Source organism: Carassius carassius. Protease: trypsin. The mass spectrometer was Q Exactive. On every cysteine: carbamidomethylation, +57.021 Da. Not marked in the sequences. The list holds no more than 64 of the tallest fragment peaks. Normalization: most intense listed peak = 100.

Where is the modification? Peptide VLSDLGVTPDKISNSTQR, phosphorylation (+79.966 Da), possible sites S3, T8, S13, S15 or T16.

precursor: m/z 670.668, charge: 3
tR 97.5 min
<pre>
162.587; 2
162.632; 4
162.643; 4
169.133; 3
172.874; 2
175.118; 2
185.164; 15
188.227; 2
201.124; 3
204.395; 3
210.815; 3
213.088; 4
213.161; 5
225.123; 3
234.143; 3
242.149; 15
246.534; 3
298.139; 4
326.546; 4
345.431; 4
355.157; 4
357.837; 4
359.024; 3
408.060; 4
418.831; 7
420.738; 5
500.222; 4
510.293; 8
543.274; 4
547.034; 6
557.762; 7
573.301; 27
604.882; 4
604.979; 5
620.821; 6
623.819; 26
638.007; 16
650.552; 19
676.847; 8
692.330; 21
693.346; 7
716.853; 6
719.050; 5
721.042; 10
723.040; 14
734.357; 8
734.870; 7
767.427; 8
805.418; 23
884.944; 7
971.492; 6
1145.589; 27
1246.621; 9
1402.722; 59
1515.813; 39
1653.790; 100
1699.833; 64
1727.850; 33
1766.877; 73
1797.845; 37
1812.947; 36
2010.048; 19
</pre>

So it is S3: VLS[Phospho]DLGVTPDKISNSTQR. S3, not T8, is consistent with y11++ at 623.819, y13 at 1402.722 and y14 at 1515.813. The signal assigned to y10++ at 573.301, y13 at 1402.722 and y14 at 1515.813 is compatible with S3 and not with S13. What is seen for y10++ at 573.301, y13 at 1402.722 and y14 at 1515.813 fits S3 and does not fit S15.

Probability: 99%
Identified fragments:
175.118 y1
185.164 a2
201.124 internal VT
213.088 internal PD
213.161 b2
510.293 b5-H3PO4
573.301 y10++
623.819 y11++
638.007 prec-H3PO4+++
692.330 y6
693.346 y13-NH3++
767.427 b8-H3PO4
805.418 y7
1145.589 y10
1246.621 y11
1402.722 y13
1515.813 y14
1699.833 y16-H3PO4
1797.845 y16
1812.947 y17-H3PO4